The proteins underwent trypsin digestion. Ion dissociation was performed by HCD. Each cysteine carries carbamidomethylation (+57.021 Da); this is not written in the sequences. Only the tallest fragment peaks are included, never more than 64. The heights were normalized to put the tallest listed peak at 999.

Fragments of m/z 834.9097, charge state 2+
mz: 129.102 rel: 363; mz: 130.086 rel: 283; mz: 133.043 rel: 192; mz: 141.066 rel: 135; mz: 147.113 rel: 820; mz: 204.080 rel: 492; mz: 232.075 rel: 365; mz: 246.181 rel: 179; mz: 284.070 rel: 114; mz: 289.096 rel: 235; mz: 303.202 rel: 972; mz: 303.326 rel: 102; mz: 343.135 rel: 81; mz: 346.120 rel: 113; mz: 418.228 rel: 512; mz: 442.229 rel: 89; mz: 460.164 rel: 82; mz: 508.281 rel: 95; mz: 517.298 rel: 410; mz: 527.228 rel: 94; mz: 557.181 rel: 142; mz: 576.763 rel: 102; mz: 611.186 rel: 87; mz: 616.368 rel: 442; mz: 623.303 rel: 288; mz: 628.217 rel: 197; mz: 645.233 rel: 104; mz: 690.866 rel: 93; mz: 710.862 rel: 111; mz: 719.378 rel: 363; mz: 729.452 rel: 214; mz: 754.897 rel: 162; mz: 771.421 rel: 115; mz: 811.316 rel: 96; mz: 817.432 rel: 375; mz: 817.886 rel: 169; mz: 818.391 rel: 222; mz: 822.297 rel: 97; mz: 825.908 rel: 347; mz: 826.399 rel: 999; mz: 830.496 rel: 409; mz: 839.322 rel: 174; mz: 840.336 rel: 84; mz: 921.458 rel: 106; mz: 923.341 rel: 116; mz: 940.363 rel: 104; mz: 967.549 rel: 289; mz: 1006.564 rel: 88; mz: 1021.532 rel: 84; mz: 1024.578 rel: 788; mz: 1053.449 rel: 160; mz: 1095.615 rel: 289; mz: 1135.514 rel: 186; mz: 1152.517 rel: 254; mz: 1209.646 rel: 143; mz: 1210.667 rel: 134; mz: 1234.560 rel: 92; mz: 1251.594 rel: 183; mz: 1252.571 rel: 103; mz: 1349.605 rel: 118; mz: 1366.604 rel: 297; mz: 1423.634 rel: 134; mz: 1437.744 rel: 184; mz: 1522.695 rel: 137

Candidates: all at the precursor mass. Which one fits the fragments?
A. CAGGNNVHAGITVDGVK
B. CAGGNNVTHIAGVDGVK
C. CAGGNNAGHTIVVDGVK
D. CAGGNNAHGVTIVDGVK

C fits best. Ion types: b and y; matched: 21 for A, 21 for B, 31 for C and 25 for D.

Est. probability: 99%
Fragment annotation: 129.102 is y1-H2O | 130.086 is y1-NH3 | 133.043 is a1 | 147.113 is y1 | 204.080 is a2 | 232.075 is b2 | 246.181 is y2 | 289.096 is b3 | 303.202 is y3 | 343.135 is int. GGNN | 346.120 is b4 | 418.228 is y4 | 460.164 is b5 | 517.298 is y5 | 527.228 is b11++ | 557.181 is b6-NH3 | 576.763 is b12++ | 616.368 is y6 | 628.217 is b7-NH3 | 645.233 is b7 | 690.866 is y14++ | 710.862 is y15-NH3++ | 719.378 is y15++ | 729.452 is y7 | 754.897 is y16++ | 822.297 is b9-NH3 | 825.908 is parent-H2O++ | 826.399 is parent-NH3++ | 830.496 is y8 | 839.322 is b9 | 923.341 is b10-NH3 | 940.363 is b10 | 967.549 is y9 | 1006.564 is y10-H2O | 1024.578 is y10 | 1053.449 is b11 | 1095.615 is y11 | 1152.517 is b12 | 1209.646 is y12 | 1234.560 is b13-NH3 | 1251.594 is b13 | 1349.605 is b14-NH3 | 1366.604 is b14 | 1423.634 is b15 | 1437.744 is y15 | 1522.695 is b16